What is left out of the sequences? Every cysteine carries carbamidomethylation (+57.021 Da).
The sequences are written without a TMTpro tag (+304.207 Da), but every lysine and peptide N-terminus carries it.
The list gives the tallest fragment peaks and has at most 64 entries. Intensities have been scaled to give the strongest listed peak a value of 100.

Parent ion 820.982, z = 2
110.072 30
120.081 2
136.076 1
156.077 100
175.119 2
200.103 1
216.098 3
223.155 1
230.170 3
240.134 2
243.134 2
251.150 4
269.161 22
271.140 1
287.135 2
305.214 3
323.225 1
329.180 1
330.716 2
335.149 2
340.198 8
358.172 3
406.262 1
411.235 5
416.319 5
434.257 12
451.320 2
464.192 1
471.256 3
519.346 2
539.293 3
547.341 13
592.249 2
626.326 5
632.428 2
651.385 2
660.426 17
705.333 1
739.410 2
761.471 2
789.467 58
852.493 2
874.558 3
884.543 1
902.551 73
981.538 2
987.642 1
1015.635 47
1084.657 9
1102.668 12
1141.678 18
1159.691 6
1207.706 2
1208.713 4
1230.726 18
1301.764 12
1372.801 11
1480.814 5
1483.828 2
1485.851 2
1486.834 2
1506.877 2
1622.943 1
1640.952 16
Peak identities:
156.077	y1
269.161	y2
340.198	y3
411.235	y4
539.293	y6
626.326	y7
739.410	y8
852.493	y9
981.538	y10
1207.706	y12
434.257	b1
547.341	b2
660.426	b3
789.467	b4
902.551	b5
1015.635	b6
1102.668	b7
1159.691	b8
1230.726	b9
1301.764	b10
1372.801	b11
251.150	y2-H2O
884.543	b5-H2O
1084.657	b7-H2O
1141.678	b8-H2O
406.262	a1
519.346	a2
632.428	a3
761.471	a4
874.558	a5
987.642	a6
1640.952	precursor
200.103	GAA internal
216.098	SGA internal
243.134	IE internal
271.140	GAAA internal
287.135	SGAA internal
329.180	ISGA internal
110.072	immonium H
305.214	tag ion
Putative peptide: ELIEIISGAAALH
Confidence: 99%
Theoretical neutral mass: 1639.9470 Da
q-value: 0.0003
Source protein: ATP synthase subunit gamma (ATP5F1C, A0A9F2R707)
Organism: Python bivittatus
Observed mass: 1639.949 Da

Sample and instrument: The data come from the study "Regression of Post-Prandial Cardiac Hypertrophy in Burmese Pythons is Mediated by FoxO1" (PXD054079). Sample source (organism): Python bivittatus. Sample conditions: material: heart ventricle tissue; mixed: pooled feeding timepoints (TMT multiplex). The enzyme used for digestion was trypsin. The experiment used Q Exactive HF-X as its mass spectrometer. The software merged each recognised isotope cluster into one peak at charge 1.